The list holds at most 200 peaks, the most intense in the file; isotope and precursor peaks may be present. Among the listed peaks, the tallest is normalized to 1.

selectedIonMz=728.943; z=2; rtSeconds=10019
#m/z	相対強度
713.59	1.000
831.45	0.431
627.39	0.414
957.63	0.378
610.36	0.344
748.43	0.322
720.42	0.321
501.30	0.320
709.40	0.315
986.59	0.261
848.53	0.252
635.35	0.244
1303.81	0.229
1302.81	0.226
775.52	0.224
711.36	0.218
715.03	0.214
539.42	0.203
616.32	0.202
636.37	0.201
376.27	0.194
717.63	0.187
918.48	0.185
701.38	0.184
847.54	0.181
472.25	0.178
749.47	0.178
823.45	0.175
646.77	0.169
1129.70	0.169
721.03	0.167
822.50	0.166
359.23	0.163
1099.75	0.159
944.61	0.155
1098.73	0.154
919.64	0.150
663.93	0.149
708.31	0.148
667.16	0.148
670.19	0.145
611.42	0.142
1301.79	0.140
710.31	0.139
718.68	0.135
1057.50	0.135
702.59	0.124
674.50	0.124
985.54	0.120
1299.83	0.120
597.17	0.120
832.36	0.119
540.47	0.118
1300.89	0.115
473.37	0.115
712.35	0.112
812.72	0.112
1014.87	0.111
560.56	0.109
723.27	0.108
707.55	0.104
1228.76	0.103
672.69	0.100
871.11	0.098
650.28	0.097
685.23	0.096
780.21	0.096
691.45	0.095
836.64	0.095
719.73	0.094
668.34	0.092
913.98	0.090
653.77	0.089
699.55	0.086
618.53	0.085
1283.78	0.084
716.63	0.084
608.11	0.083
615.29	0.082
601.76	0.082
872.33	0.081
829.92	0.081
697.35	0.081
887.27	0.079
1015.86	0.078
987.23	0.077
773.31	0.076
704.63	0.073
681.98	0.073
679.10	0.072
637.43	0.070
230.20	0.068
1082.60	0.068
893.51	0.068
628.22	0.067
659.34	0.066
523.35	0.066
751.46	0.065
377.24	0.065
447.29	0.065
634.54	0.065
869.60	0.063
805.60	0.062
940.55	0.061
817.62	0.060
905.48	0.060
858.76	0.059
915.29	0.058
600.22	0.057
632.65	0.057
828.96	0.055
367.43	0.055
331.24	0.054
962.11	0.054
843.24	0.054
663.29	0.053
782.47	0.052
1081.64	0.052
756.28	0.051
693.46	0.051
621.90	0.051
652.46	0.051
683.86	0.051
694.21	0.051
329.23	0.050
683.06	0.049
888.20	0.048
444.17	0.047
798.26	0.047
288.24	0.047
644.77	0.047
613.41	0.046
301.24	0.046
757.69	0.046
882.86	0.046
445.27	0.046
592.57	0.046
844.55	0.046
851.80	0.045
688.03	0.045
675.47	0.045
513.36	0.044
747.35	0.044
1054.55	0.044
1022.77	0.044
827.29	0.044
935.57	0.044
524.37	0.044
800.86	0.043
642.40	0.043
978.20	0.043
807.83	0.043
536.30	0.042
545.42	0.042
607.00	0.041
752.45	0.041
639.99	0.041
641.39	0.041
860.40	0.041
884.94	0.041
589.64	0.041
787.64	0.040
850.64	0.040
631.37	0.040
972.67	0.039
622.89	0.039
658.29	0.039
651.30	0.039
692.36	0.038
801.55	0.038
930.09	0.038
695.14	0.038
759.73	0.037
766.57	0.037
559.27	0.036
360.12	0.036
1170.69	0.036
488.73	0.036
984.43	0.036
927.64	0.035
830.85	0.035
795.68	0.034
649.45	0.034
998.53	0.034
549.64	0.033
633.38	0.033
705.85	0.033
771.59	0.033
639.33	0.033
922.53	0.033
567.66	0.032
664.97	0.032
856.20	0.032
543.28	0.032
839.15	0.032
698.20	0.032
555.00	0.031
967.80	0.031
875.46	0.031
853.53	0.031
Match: [+229.1629]-ELYLVAYK[+229.1629], probability 99%
Chemical formula: C65[13C]8H115N11[15N]2O17
Theoretical neutral mass: 1455.8743 Da
Backbone bonds with an ion: 7 of 7
Observed mass: 1455.871 Da
Stretches of unproven order: none
Explained peaks:
376.27  y1 +K[+229.1629]
539.42  y2 +Y
610.36  y3 +A
709.40  y4 +V
822.50  y5 +L
985.54  y6 +Y
1098.73  y7 +L
359.23  b1 +[+229.1629]-E
472.25  b2 +L
635.35  b3 +Y
748.43  b4 +L
847.54  b5 +V
918.48  b6 +A
331.24  a1
360.12  b1+i
377.24  y1+i
611.42  y3+i
710.31  y4+i
749.47  b4+i

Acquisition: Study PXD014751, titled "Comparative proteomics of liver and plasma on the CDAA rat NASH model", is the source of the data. The sample derives from Rattus norvegicus. Recorded for this sample: strain: Han Wistar (RjHan:WI); time: 12 weeks on diet; diet: CDAA and CSAA animals mixed in one TMT plex. The proteins had been digested by trypsin. The instrument in this experiment was Orbitrap Fusion Lumos; ions were fragmented by CID. Fragment tolerance: 0.5 m/z.